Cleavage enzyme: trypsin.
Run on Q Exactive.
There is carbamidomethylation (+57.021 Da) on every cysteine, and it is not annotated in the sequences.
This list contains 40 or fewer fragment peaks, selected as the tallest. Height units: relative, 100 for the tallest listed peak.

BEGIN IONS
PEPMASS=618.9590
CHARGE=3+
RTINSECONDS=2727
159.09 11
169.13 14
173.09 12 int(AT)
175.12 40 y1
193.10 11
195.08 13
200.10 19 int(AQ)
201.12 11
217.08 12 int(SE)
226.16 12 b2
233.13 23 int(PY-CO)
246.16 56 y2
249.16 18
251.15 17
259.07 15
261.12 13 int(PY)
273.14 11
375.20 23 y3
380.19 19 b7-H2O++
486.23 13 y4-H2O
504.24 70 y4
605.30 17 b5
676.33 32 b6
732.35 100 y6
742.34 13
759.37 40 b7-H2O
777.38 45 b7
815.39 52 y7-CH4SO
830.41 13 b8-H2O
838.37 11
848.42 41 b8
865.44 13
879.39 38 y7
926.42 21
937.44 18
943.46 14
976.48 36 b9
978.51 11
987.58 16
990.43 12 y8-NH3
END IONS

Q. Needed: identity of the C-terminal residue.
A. Arginine, i.e. R.

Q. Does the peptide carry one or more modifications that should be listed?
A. Yes, this peptide has oxidation on M10.

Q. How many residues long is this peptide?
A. 16 residues.

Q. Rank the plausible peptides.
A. KPYSEATAQM(ox)IDEEAR
Assignment confidence: very high
Next best: none

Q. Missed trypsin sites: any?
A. No missed cleavages.

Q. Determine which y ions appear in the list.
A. y1, y2, y3, y4, y6 and y7.